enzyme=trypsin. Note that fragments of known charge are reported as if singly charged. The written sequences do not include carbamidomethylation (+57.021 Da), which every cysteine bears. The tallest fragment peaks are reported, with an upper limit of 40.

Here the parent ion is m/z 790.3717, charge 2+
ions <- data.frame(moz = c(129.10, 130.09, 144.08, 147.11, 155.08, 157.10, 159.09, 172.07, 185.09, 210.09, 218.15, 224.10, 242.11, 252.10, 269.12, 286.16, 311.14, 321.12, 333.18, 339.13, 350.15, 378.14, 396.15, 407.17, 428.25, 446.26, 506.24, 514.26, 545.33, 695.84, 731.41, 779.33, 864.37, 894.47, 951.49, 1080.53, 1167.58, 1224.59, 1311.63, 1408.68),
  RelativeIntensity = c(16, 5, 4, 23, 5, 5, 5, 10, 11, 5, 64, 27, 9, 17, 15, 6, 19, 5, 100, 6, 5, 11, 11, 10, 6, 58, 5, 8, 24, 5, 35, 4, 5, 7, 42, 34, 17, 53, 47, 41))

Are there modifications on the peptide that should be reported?
Yes, deamidation on N13.

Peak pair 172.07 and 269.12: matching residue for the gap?
The separation is 97.05, consistent with proline (P) at residue mass 97.05.

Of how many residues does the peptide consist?
15 residues.

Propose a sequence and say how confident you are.
* NGPSGSEGYWVIN(deam)AK (99%)

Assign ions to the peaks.
y3	333.18
y2	218.15
y4	446.26
y11	1224.59
y12	1311.63
y8	951.49
y13	1408.68
y6	731.41
int. GPS-18	224.10
y5	545.33
y1	147.11
b3-17	252.10
y1-18	129.10
b3	269.12
int. PS	185.09
b5-17	396.15
int. GYW	407.17
b2	172.07
int. GPS	242.11
y7	894.47
y4-18	428.25
int. WV	286.16
b4-17	339.13
int. GYWV	506.24
y13-18^2	695.84
imm(W)	159.09
y1-17	130.09
int. PS-28	157.10
int. GP	155.08
a2	144.08

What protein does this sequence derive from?
Sterol carrier protein 2 (LOC113497353, A0A7E5VWG5, Trichoplusia ni), residues 447 to 461.

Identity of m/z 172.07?
At m/z 172.07 the ion is b2, which denotes the first 2 residues (NG), charge 1+.